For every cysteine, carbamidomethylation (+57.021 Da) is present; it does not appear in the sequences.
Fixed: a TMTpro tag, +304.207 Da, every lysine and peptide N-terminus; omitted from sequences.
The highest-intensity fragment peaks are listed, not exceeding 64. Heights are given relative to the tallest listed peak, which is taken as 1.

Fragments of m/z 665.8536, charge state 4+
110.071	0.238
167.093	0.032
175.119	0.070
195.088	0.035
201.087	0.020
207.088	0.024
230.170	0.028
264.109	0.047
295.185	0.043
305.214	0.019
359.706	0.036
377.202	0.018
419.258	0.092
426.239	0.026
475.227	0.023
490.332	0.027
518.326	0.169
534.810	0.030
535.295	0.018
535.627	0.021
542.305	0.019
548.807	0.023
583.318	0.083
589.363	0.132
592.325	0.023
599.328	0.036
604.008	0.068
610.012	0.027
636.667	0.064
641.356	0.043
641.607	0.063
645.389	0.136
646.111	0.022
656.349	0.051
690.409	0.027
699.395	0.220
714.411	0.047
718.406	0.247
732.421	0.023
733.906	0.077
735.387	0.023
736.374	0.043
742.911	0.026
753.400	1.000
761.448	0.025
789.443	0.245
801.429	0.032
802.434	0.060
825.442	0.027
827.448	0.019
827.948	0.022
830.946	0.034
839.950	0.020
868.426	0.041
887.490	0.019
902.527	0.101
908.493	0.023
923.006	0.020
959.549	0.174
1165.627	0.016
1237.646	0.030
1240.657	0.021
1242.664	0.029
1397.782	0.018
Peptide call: NVAEALGHS[Phospho]PKDPGGGGGPVR 99%
Share of listed intensity explained: 83% | Cleavages seen: 15 of 20 | Source protein: Interferon regulatory factor 2-binding protein 1 (IRF2BP1, Q8IU81) | Measured neutral mass: 2659.385 Da | Order not shown by the fragments: P10-K11, G16-V20
Peak annotations: 110.071 is H immonium | 167.093 is int GH-CO | 175.119 is y1 | 195.088 is int GH | 201.087 is int AE | 305.214 is cleaved tag | 377.202 is y9^2 | 419.258 is b1 | 490.332 is a2 | 518.326 is b2 | 542.305 is y6 | 548.807 is b8^2 | 583.318 is b9-H3PO4^2 | 589.363 is b3 | 599.328 is y7 | 636.667 is b12^3 | 641.356 is precursor-H3PO4^4 | 641.607 is precursor-H3PO4^4 iso1 | 645.389 is int PKD | 656.349 is y8 | 690.409 is a4 | 699.395 is y12^2 | 718.406 is b4 | 733.906 is y13-H3PO4^2 | 736.374 is y9-NH3 | 753.400 is y9 | 761.448 is a5 | 789.443 is b5 | 802.434 is y14-H3PO4^2 | 830.946 is y15-H3PO4^2 | 868.426 is y10 | 887.490 is y16-H3PO4^2 | 902.527 is b6 | 923.006 is y17-H3PO4^2 | 959.549 is b7 | 1165.627 is b9-H3PO4 | 1397.782 is y12

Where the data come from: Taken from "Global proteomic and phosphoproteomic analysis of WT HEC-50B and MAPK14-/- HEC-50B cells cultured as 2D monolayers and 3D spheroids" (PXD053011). Sampled organism(s): Homo sapiens. Experimental condition: strain: HEC-50B; material: cells; time: 12 days culture; extract: phosphopeptides (Fe-NTA enrichment); mixed conditions: wild type and MAPK14 knockout, 2D monolayer and 3D spheroid; fraction: 4. Cleavage enzyme: trypsin. Instrument = Orbitrap Exploris 480; fragmentation = HCD.